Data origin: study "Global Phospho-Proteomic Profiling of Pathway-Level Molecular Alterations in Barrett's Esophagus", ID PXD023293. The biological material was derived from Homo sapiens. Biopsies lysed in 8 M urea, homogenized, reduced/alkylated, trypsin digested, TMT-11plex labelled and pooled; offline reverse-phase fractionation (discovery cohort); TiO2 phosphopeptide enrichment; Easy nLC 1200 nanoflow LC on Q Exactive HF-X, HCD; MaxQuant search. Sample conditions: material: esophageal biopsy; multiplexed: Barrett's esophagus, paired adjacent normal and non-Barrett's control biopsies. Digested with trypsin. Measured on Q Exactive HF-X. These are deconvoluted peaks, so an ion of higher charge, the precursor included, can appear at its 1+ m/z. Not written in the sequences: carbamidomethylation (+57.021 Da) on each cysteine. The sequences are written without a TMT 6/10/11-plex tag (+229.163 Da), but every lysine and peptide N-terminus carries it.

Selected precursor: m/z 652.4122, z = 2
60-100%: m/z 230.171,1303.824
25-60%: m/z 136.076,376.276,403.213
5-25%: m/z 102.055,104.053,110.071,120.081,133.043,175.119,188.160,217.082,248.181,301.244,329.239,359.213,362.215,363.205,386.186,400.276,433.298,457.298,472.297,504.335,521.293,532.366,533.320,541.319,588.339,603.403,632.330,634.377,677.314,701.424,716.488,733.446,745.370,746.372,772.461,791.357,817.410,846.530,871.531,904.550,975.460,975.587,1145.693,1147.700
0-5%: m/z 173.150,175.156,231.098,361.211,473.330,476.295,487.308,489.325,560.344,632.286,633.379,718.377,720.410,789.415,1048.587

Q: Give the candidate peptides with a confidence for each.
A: VAGMLAVGK
Confidence: very strong, 99%

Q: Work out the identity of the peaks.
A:
imm(M): 104.053
intact tag: 230.171
a1: 301.244
b1: 329.239
y1: 376.276
b2: 400.276
y2: 433.298
b3: 457.298
y3: 532.366
a4: 560.344
b4: 588.339
y4: 603.403
b5: 701.424
y5: 716.488
b6: 772.461
b7: 871.531
y7: 904.550
y8: 975.587
p: 1303.824

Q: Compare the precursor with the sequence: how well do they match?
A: The error is -0.1 ppm relative to the theoretical m/z of 652.4122.

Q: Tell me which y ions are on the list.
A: y1, y2, y3, y4, y5, y7 and y8.

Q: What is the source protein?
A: Protein-glutamine gamma-glutamyltransferase E (TGM3, Q08188), residues 489 to 497.

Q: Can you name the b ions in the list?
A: b1, b2, b3, b4, b5, b6 and b7.